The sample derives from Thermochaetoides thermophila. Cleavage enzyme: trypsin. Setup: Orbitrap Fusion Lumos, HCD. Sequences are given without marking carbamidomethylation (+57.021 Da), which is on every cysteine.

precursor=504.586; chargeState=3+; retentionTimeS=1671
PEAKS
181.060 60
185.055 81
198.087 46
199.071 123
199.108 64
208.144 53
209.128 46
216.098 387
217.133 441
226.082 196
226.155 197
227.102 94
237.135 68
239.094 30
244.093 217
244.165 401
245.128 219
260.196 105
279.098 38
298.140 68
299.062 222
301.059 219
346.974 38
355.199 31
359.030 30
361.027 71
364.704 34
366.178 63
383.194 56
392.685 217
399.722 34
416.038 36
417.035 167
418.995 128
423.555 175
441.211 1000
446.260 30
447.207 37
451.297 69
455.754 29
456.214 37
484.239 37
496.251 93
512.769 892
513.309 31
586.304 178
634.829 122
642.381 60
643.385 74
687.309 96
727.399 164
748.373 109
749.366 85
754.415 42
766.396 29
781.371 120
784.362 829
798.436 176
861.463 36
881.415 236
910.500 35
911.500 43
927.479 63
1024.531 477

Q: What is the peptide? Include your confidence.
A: NEPFPEAPKEEPK
Probability: 99%

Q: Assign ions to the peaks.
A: 512.769 is y9^2+, 1024.531 is y9, 244.165 is y2, 216.098 is a2, 244.093 is b2, 226.155 is y2-H2O, 226.082 is b2-H2O, 586.304 is y10^2+, 798.436 is y7, 423.555 is y11^3+, 727.399 is y6, 634.829 is y11^2+, 298.140 is PEA internal, 927.479 is y8, 484.239 is y4-H2O, 399.722 is y7^2+, 355.199 is y3-H2O